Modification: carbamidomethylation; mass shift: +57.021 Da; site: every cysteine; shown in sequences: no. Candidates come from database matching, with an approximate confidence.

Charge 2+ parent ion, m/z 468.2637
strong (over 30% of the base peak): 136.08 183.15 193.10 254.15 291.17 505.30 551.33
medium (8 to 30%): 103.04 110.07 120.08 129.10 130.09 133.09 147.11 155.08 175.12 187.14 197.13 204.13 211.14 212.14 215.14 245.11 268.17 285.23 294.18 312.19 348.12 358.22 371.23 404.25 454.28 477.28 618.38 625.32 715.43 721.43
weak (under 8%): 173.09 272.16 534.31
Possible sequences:
  GYPLTISGK	99%
PTMs: none | Precursor mass error: +0.5 ppm | Cleavages seen: 7 of 8 | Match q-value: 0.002 | Neutral mass: 934.513 Da | Specificity: one end was not made by the enzyme | Order not shown by the fragments: G1-Y2
Assignments: {"y1": 147.11, "y2": 204.13, "y3": 291.17, "y4": 404.25, "y5": 505.30, "y6": 618.38, "y7": 715.43, "y7^2": 358.22, "y1-H2O": 129.10, "y1-NH3": 130.09, "a2": 193.10, "PLT-H2O internal": 294.18, "PLT internal": 312.19, "immonium Y": 136.08}

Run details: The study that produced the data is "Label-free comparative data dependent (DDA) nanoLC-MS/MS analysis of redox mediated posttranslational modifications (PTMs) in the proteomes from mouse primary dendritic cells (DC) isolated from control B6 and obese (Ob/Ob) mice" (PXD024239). Species sampled: Mus musculus. Digested with trypsin. Acquired on Q Exactive HF.